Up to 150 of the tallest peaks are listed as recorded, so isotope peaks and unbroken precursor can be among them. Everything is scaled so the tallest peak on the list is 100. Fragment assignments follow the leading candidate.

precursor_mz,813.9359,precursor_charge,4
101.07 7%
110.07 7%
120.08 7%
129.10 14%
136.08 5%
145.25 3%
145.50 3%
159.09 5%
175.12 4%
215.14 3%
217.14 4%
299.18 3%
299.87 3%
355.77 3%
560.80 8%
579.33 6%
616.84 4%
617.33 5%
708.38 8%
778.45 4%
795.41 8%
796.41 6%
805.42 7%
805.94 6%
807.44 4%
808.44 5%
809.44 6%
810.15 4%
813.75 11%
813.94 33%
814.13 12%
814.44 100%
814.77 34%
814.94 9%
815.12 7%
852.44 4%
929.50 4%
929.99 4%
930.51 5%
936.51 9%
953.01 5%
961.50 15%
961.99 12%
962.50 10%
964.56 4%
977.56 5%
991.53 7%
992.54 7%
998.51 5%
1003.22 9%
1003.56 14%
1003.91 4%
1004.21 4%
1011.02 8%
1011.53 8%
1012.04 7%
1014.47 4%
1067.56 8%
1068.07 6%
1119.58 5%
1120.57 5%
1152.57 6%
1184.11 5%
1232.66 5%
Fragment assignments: 175.12 (y_1), 579.33 (y_5), 708.38 (y_6), 807.44 (y_7), 1152.57 (y_10), 961.50 (y_17++), 1011.02 (y_18++), 1067.56 (y_19++), 795.41 (b_6), 991.53 (b_8), 1119.58 (b_9), 1232.66 (b_10), 616.84 (b_10++), 977.56 (b_17-H2O++), 809.44 (prec-H2O++++), 813.94 (prec++++), 101.07 (Q immonium), 120.08 (F immonium), 136.08 (Y immonium), 1011.53 (y_18++ isotope)
Rank 1: IFKENYPVQIVGVNLKEEPM[Oxidation]TVEGFLSR 90%
Modifications: oxidation on M20
Molecular formula: C148H234N36O44S
Theoretical neutral mass: 3251.6900 Da
Error: +7.5 ppm
Species: Acididesulfobacillus acetoxydans
Measured neutral mass: 3251.714 Da
Order not shown by the fragments: I1-Y6, P7-V8, G12-E18, P19-T21, G24-S27

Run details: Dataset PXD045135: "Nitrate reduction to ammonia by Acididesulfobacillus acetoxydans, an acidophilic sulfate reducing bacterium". The material is from Acididesulfobacillus acetoxydans. Sample details: strain: DSM 29876; material: cells; medium: anoxic basal medium with glycerol and yeast extract; time: mid-exponential phase; treatment: nitrate as electron acceptor (20 mM nitrate). Peptides were generated by digestion with trypsin. Fragment spectra were generated by HCD and measured on Orbitrap Exploris 480.